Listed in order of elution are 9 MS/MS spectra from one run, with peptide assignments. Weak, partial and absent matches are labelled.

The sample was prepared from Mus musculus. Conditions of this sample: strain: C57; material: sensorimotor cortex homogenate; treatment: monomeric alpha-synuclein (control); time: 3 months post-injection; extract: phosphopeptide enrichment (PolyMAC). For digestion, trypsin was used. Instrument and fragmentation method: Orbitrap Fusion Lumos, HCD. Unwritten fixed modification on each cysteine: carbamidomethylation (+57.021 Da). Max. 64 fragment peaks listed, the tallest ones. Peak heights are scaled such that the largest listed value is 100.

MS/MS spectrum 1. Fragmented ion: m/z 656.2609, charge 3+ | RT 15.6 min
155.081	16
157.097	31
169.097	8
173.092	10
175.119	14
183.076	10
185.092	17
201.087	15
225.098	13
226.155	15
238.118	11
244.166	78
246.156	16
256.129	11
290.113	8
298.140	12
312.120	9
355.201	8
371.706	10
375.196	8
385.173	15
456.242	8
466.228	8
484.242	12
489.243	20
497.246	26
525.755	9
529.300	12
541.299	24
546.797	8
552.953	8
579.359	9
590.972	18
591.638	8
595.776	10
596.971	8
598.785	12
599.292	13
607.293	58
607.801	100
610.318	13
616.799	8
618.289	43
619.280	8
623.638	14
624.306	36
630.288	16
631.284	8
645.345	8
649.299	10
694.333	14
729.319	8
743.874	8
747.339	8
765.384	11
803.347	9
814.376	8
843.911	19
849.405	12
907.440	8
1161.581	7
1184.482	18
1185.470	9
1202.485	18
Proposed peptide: EAELSHPSS[+79.9663]DSEENEAR (tentative, 40%) or EAELSHPS[+79.9663]SDSEENEAR (speculative, 20%) or EAELSHPSSDS[+79.9663]EENEAR (speculative, 20%) or EAELS[+79.9663]HPSSDSEENEAR (speculative, 15%)
Fragment assignments (first sequence):
m/z 618.289: y(5)
m/z 489.243: y(4)
m/z 1202.485: y(11)-H3PO4
m/z 246.156: y(2)
m/z 201.087: b(2)
m/z 175.119: y(1)
m/z 173.092: a(2)
m/z 649.299: b(6)-H2O
m/z 183.076: b(2)-H2O
m/z 312.120: b(3)-H2O
m/z 375.196: y(3)
m/z 729.319: y(6)-H2O
m/z 747.339: y(6)

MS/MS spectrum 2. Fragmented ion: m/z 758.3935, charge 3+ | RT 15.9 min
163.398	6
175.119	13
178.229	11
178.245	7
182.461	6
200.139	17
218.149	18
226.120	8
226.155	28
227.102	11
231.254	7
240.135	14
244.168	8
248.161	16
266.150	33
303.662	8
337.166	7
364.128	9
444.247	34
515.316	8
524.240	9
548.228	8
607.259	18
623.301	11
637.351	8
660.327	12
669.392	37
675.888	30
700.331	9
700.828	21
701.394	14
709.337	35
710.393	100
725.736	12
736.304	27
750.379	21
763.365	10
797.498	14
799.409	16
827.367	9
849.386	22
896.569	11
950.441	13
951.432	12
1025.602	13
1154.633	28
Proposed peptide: AKSPM[+15.9949]PKS[+79.9663]PVEEVKPKPEAK (fair, 75%) or AKS[+79.9663]PM[+15.9949]PKSPVEEVKPKPEAK (speculative, 25%)
Fragment assignments (first sequence):
m/z 710.393: y(13)-H3PO4^2
m/z 669.392: y(6)
m/z 444.247: y(4)
m/z 675.888: y(12)^2
m/z 226.155: internal PK
m/z 1154.633: y(10)
m/z 750.379: y(13)-H2O^2
m/z 218.149: y(2)
m/z 200.139: b(2)
m/z 797.498: y(7)
m/z 1025.602: y(9)
m/z 725.736: p-H3PO4^3
m/z 896.569: y(8)
m/z 227.102: internal PE
m/z 364.128: internal S[+79.9663]PV

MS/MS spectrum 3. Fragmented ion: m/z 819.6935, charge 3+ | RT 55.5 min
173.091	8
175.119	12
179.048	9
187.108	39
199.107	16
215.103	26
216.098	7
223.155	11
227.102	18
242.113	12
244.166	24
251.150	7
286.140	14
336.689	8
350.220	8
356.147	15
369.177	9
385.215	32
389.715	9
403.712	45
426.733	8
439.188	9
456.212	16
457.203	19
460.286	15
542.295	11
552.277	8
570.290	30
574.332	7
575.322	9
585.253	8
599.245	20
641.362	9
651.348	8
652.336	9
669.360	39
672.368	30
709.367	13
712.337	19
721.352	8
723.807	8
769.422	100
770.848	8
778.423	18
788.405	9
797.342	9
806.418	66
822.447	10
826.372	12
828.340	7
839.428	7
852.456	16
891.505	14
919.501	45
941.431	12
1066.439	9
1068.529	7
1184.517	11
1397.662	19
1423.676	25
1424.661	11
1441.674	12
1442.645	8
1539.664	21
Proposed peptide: DVATSPIS[+79.9663]PTENNTT[+79.9663]PPDALTR (tentative, 40%) or DVATS[+79.9663]PISPTENNTT[+79.9663]PPDALTR (speculative, 20%) or DVATSPISPT[+79.9663]ENNTT[+79.9663]PPDALTR (speculative, 5%) or DVATS[+79.9663]PIS[+79.9663]PTENNTTPPDALTR (speculative, 5%) or another sequence or form (speculative, 30%)
Fragment assignments (first sequence):
m/z 769.422: y(7)
m/z 187.108: a(2)
m/z 385.215: y(7)^2
m/z 672.368: y(6)
m/z 215.103: b(2)
m/z 852.456: y(8)-H3PO4
m/z 456.212: b(5)-H2O
m/z 460.286: y(4)
m/z 286.140: b(3)
m/z 175.119: y(1)
m/z 369.177: b(4)-H2O
m/z 575.322: y(5)
m/z 336.689: y(6)^2
m/z 426.733: y(8)-H3PO4^2

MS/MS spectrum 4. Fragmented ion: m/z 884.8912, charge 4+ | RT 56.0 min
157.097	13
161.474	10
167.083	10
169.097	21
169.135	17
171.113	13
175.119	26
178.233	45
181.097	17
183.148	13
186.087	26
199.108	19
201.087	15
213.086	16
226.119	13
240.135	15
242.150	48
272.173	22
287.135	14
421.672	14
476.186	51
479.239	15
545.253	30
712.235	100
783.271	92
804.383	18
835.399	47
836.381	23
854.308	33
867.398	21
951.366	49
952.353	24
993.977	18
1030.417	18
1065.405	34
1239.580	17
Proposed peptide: LQLGTSQEGQGQTGSHGELLT[+79.9663]PTAGGPAAGCCCR (speculative, 20%) or LQLGTS[+79.9663]QEGQGQTGSHGELLTPTAGGPAAGCCCR (speculative, 10%) or LQLGTSQEGQGQTGS[+79.9663]HGELLTPTAGGPAAGCCCR (speculative, 10%) or LQLGT[+79.9663]SQEGQGQTGSHGELLTPTAGGPAAGCCCR (speculative, 5%) or another sequence or form (tentative, 55%)
Fragment assignments (first sequence):
m/z 712.235: y(5)
m/z 783.271: y(6)
m/z 476.186: y(8)^2
m/z 951.366: y(8)
m/z 242.150: b(2)
m/z 1065.405: y(10)
m/z 854.308: y(7)
m/z 186.087: internal GQ
m/z 175.119: y(1)
m/z 169.097: internal PA
m/z 199.108: internal PT
m/z 181.097: internal PT-H2O
m/z 240.135: internal PAA
m/z 287.135: internal GQT
m/z 226.119: internal GPA
m/z 171.113: internal LG

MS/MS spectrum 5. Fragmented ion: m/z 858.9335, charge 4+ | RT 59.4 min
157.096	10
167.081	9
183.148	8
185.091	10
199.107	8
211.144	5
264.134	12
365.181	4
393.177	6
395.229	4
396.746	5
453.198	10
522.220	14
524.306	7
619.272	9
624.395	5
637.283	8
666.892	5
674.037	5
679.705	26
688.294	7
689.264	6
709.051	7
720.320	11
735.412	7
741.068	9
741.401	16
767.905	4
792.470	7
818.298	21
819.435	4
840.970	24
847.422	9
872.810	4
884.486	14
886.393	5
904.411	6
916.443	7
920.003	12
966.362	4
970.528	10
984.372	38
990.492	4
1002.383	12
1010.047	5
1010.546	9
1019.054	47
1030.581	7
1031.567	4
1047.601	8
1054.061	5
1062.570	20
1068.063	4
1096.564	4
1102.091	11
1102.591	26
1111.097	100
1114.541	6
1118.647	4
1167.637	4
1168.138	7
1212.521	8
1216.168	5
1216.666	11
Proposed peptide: TPS[+79.9663]PPEEPSPLPSPTASPNHTLAPASPAPVRPR (good, 90%) or T[+79.9663]PSPPEEPSPLPSPTASPNHTLAPASPAPVRPR (speculative, 5%)
Fragment assignments (first sequence):
m/z 1111.097: y(22)^2
m/z 1019.054: y(20)^2
m/z 984.372: b(9)-H2O
m/z 679.705: y(20)^3
m/z 1102.591: y(22)-NH3^2
m/z 840.970: y(16)^2
m/z 818.298: b(7)
m/z 1062.570: y(21)^2
m/z 741.401: y(22)^3 13C
m/z 884.486: y(17)^2
m/z 1002.383: b(9)
m/z 920.003: y(18)^2
m/z 1216.666: y(24)^2 13C
m/z 720.320: b(7)-H3PO4
m/z 1102.091: y(22)-H2O^2
m/z 970.528: y(19)^2
m/z 185.091: internal PS
m/z 453.198: internal PPEE
m/z 157.096: internal PS-CO
m/z 741.068: y(22)^3
m/z 167.081: internal PS-H2O
m/z 1010.546: y(20)-NH3^2
m/z 183.148: internal PL-CO
m/z 1047.601: y(10)
m/z 637.283: internal PPEEPS
m/z 1212.521: b(11)
m/z 199.107: b(2)
m/z 1030.581: y(10)-NH3
m/z 1168.138: y(23)^2 13C
m/z 524.306: y(10)^2
m/z 1114.541: b(11)-H3PO4
m/z 904.411: b(9)-H3PO4
m/z 1216.168: y(24)^2
m/z 624.395: y(5)
m/z 1010.047: y(20)-H2O^2
m/z 396.746: y(7)^2
m/z 666.892: y(13)^2
m/z 1054.061: y(21)-NH3^2
m/z 211.144: internal PL
m/z 1167.637: y(23)^2
m/z 365.181: b(4)-H3PO4
m/z 1118.647: y(11)
m/z 395.229: internal PSPL

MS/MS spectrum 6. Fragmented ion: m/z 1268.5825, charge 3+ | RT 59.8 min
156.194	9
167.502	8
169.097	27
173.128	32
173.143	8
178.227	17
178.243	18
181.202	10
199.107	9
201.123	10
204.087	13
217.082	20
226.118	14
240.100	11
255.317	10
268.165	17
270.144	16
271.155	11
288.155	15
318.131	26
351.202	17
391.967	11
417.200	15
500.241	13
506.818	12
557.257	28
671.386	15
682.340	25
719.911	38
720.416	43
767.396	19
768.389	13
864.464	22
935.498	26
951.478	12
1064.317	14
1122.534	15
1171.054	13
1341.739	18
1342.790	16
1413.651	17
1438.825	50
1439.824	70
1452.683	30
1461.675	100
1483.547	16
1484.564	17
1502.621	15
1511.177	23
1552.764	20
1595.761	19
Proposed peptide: TVSETPAVPPVS[+79.9663]EDEDDDDDATPPPVIAPRPEHTK (speculative, 25%) or TVSET[+79.9663]PAVPPVSEDEDDDDDATPPPVIAPRPEHTK (speculative, 20%) or TVSETPAVPPVSEDEDDDDDAT[+79.9663]PPPVIAPRPEHTK (speculative, 10%) or another sequence or form (tentative, 45%)
Fragment assignments (first sequence):
m/z 1439.824: y(13) 13C
m/z 1438.825: y(13)
m/z 720.416: y(13)^2 13C
m/z 719.911: y(13)^2
m/z 173.128: a(2)
m/z 318.131: internal SET
m/z 935.498: y(8)
m/z 864.464: y(7)
m/z 767.396: b(8)-H2O
m/z 1341.739: y(12)
m/z 268.165: internal PAV
m/z 270.144: b(3)-H2O
m/z 288.155: b(3)
m/z 417.200: b(4)
m/z 671.386: y(12)^2
m/z 500.241: b(5)-H2O
m/z 201.123: b(2)

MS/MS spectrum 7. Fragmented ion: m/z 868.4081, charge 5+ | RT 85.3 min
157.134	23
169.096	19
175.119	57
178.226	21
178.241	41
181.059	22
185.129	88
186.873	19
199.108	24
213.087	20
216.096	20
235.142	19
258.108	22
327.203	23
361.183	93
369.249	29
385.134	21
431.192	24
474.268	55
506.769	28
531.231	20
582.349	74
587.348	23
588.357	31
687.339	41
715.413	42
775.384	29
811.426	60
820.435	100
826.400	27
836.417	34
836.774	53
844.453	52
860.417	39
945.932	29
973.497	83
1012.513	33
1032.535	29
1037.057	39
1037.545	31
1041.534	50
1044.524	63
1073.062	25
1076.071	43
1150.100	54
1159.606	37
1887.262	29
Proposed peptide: IALALNKVDGPDVALKDSDQVAQS[+79.9663]DGEES[+79.9663]PAAEEQLLGER (tentative, 60%) or IALALNKVDGPDVALKDS[+79.9663]DQVAQSDGEES[+79.9663]PAAEEQLLGER (speculative, 25%) or IALALNKVDGPDVALKDS[+79.9663]DQVAQS[+79.9663]DGEESPAAEEQLLGER (speculative, 5%)
Fragment assignments (first sequence):
m/z 361.183: y(3)
m/z 185.129: b(2)
m/z 973.497: y(8)
m/z 1044.524: y(9)
m/z 175.119: y(1)
m/z 474.268: y(4)
m/z 844.453: y(7)
m/z 715.413: y(6)
m/z 369.249: b(4)
m/z 587.348: y(5)
m/z 157.134: a(2)
m/z 385.134: internal DGPD

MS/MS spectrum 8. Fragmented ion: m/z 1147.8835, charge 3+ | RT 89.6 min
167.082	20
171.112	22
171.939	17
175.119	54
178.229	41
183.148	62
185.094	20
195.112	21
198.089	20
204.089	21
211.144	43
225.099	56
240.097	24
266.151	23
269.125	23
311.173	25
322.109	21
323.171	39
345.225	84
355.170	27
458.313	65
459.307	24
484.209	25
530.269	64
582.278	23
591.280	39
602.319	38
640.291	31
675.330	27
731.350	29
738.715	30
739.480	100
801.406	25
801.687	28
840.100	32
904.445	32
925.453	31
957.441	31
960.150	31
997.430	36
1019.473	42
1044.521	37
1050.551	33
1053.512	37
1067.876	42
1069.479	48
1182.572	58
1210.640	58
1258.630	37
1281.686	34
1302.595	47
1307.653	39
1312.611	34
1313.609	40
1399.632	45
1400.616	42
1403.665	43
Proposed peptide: SHPSLSTTNQQMSPIIQSVGSTS[+79.9663]SS[+79.9663]PALLGIR (speculative, 20%) or SHPSLSTTNQQMSPIIQSVGS[+79.9663]TSSS[+79.9663]PALLGIR (speculative, 15%) or SHPSLSTTNQQMSPIIQSVGSTSS[+79.9663]S[+79.9663]PALLGIR (speculative, 15%) or SHPSLSTTNQQMSPIIQSVGST[+79.9663]SSS[+79.9663]PALLGIR (speculative, 15%) or another sequence or form (speculative, 35%)
Fragment assignments (first sequence):
m/z 739.480: y(7)
m/z 345.225: y(3)
m/z 458.313: y(4)
m/z 225.099: b(2)
m/z 175.119: y(1)
m/z 1399.632: b(13)
m/z 1400.616: b(26)^2
m/z 1313.609: b(12) 13C
m/z 1307.653: y(13)-H3PO4
m/z 591.280: b(11)^2
m/z 1053.512: b(10)
m/z 1312.611: b(12)
m/z 925.453: b(9)
m/z 582.278: b(11)-H2O^2

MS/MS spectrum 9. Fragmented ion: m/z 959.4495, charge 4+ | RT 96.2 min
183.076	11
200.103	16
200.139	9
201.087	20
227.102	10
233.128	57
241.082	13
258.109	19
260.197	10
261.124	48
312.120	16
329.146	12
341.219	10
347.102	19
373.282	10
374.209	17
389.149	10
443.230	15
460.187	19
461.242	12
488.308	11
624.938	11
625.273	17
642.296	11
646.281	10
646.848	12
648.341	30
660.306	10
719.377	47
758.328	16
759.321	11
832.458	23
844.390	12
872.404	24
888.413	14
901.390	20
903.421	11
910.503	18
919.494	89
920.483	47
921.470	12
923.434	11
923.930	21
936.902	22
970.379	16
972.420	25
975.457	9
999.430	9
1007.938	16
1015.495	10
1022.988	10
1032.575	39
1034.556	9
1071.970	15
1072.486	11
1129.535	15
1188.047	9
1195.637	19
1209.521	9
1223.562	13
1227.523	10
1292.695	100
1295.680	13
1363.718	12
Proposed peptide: TSDS[+79.9663]KEEIKEPESFNAAAQEAEAPYISIACDLIK (tentative, 40%) or TS[+79.9663]DSKEEIKEPESFNAAAQEAEAPYISIACDLIK (tentative, 40%) or T[+79.9663]SDSKEEIKEPESFNAAAQEAEAPYISIACDLIK (speculative, 15%)
Fragment assignments (first sequence):
m/z 1292.695: y(11)
m/z 919.494: y(8)
m/z 233.128: internal PY-CO
m/z 261.124: internal PY
m/z 719.377: y(6)
m/z 1032.575: y(9)
m/z 648.341: y(5)
m/z 972.420: b(17)^2
m/z 872.404: b(8)-H3PO4
m/z 832.458: y(7)
m/z 936.902: b(16)^2
m/z 923.930: b(17)-H3PO4^2 13C
m/z 201.087: internal EA
m/z 901.390: b(15)^2
m/z 1195.637: y(10)
m/z 347.102: internal ACD
m/z 258.109: internal QE
m/z 460.187: internal IACD
m/z 625.273: b(16)^3 13C
m/z 374.209: internal PYI
m/z 200.103: internal AQ
m/z 1007.938: b(18)^2
m/z 970.379: b(8)
m/z 1129.535: b(10)-H3PO4
m/z 1071.970: b(19)^2
m/z 461.242: internal PYIS
m/z 646.848: y(11)^2
m/z 329.146: internal AQE
m/z 183.076: internal EA-H2O
m/z 923.434: b(17)-H3PO4^2
m/z 624.938: b(16)^3
m/z 759.321: b(7)-H3PO4
m/z 488.308: y(4)
m/z 1022.988: b(19)-H3PO4^2
m/z 1227.523: b(10)
m/z 227.102: internal EP
m/z 646.281: internal PESFNA
m/z 389.149: internal CDL
m/z 260.197: y(2)
m/z 373.282: y(3)
m/z 999.430: b(18)-NH3^2